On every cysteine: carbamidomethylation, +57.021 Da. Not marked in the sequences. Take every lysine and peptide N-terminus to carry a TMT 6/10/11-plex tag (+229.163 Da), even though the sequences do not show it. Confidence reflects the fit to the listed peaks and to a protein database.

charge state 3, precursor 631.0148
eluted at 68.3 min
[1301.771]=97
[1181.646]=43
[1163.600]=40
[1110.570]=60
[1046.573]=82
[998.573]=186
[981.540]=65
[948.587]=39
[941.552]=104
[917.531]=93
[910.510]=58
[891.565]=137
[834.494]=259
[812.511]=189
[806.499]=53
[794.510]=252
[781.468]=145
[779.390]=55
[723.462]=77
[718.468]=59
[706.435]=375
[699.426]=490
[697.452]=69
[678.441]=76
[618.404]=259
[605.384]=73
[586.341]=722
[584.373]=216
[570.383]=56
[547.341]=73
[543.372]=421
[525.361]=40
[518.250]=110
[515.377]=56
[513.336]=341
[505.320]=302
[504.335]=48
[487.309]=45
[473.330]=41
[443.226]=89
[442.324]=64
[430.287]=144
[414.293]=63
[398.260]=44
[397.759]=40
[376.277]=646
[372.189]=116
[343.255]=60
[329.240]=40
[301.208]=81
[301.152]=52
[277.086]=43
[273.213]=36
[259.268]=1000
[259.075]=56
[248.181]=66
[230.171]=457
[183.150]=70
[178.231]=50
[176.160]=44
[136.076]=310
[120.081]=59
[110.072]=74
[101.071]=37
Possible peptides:
  LSLYQM[+15.9949]EYLEK (confidence 99%)
Modified residues: oxidation on M6; Formula: C81[13C]8H141N15[15N]2O25S; Calculated monoisotopic mass: 1890.0214 Da; Error: +0.6 ppm; Share of listed intensity explained: 41%; Protein match: Probable ribosomal RNA small subunit methyltransferase B (rsmB, P94464); Residues: 83-93; Organism: Bacillus subtilis; Neutral mass: 1890.023 Da
Fragment matches: y1 376.277, y2 505.320, y3 618.404, y4 781.468, y5 910.510, b1 343.255, b2 430.287, b3 543.372, b4 706.435, b5 834.494, b7 1110.570, y2-H2O 487.309, b3-H2O 525.361, b6-CH4SO 917.531, b7-CH4SO 1046.573, a3 515.377, a4 678.441, a5 806.499, imm. Q 101.071, imm. Y 136.076, cleaved tag 230.171

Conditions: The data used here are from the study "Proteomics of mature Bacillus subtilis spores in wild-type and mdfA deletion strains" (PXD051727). organism=Bacillus subtilis PY79. Experimental condition: strain: PY79; material: mature spores; extract: high pH reversed-phase peptide fraction; fraction: 4. Enzymatic digestion was performed using trypsin. The experiment used Orbitrap Fusion as its mass spectrometer.